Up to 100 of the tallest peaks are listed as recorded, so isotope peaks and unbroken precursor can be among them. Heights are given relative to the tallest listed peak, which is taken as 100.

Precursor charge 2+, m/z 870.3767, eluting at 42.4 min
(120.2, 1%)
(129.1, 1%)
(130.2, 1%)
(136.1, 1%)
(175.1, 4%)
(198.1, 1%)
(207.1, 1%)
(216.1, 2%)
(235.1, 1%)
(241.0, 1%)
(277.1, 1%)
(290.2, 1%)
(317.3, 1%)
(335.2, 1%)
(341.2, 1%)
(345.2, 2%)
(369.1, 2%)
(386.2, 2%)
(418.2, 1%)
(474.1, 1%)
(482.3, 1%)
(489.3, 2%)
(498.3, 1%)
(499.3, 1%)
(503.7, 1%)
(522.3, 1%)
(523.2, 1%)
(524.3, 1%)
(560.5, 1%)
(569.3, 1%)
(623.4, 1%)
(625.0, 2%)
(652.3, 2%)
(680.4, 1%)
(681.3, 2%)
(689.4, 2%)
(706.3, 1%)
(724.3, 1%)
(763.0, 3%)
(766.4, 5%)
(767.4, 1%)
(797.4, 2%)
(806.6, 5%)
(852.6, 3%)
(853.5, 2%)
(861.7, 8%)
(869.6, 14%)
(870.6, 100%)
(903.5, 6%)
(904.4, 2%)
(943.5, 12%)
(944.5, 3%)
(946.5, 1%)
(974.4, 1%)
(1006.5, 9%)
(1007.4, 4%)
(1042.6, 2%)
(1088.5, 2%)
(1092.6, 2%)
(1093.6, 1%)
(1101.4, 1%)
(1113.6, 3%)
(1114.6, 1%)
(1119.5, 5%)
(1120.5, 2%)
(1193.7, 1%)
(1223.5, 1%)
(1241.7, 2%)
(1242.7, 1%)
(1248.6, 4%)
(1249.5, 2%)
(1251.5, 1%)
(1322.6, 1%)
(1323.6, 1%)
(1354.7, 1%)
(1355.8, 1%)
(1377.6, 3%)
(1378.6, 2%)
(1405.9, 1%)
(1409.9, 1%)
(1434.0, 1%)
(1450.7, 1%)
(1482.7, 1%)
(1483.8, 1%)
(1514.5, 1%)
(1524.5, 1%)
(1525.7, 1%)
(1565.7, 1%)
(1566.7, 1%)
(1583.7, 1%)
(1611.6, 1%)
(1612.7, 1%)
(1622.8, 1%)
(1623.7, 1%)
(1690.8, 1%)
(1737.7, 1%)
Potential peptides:
  GASFEELCHNYAQDR, 0.99
Chemical formula: C73H106N22O26S; Monoisotopic mass: 1738.7369 Da; Bond coverage: 13 of 14; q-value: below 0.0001; From protein: Unconventional myosin-XVIIIa (Myo18a, Q9JMH9); Location: 802-816; Observed mass: 1738.739 Da; Order not fixed by the main ion series: G1-A2
Fragment matches: 175.1 y1, 290.2 y2, 418.2 y3, 489.3 y4, 652.3 y5, 766.4 y6, 903.5 y7, 1006.5 y8, 503.7 y8++, 1119.5 y9, 560.5 y9++, 1248.6 y10, 625.0 y10++, 1377.6 y11, 689.4 y11++, 763.0 y12++, 806.6 y13++, 129.1 b2, 216.1 b3, 974.4 b9, 1088.5 b10, 1251.5 b11, 1322.6 b12, 1565.7 b14, 1101.4 y9-H2O, 680.4 y11-H2O++, 797.4 y13-H2O++, 198.1 b3-H2O, 345.2 b4-H2O, 474.1 b5-H2O, 335.2 a4, 706.3 a7, 946.5 a9, 1223.5 a11, 861.7 parent-H2O++, 120.2 imm(F), 136.1 imm(Y), 767.4 y6 iso1, 904.4 y7 iso1, 1007.4 y8 iso1, 1120.5 y9 iso1, 1249.5 y10 iso1, 1323.6 b12 iso1, 1378.6 y11 iso1, 1566.7 b14 iso1

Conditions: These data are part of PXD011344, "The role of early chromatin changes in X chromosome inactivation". The analysed material came from Mus musculus. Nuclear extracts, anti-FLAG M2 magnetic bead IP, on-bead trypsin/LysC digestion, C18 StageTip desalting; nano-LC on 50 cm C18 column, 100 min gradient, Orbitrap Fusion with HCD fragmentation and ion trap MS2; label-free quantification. Protein digestion was performed with trypsin. Fragmentation was carried out by HCD, with Orbitrap Fusion as the instrument. Fragment m/z values are accurate only to about 0.5.